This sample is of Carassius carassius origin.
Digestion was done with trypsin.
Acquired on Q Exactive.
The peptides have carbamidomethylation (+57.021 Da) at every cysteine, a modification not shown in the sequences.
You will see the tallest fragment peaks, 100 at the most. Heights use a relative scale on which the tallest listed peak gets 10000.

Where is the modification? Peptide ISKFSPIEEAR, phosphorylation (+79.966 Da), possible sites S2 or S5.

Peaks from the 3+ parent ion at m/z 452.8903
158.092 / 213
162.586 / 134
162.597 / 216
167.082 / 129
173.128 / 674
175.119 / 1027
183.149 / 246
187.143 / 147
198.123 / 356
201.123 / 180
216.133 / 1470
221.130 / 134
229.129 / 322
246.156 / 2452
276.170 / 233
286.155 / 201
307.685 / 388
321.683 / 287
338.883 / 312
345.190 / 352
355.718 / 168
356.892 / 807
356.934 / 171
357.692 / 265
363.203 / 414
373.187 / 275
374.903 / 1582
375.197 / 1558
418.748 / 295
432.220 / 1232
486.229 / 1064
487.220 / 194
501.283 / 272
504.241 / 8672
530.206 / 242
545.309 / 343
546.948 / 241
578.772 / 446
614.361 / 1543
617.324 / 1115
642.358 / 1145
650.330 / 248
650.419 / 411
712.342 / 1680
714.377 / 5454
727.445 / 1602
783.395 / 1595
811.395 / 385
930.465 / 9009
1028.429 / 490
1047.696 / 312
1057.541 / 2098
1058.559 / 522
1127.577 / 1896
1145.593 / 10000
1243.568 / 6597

With the modification on S5 there is a fit to b2 at 201.123 and y9^2+ at 578.772; with it on S2 there is not. S5 bears the modification, and the peptide is ISKFS[+79.9663]PIEEAR.

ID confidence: very high
Explained peaks: 158.092: y1-17 | 173.128: a2 | 175.119: y1 | 198.123: internal SK-18 | 201.123: b2 | 216.133: internal SK | 229.129: y2-17 | 246.156: y2 | 276.170: internal KF | 321.683: b6-98^2+ | 345.190: internal SKF-18 | 357.692: y6^2+ | 363.203: internal SKF | 375.197: y3 | 486.229: y4-18 | 504.241: y4 | 545.309: b5-98 | 578.772: y9^2+ | 617.324: y5 | 642.358: b6-98 | 714.377: y6 | 783.395: y7-98 | 930.465: y8-98 | 1058.559: y9-98 | 1145.593: y10-98 | 1243.568: y10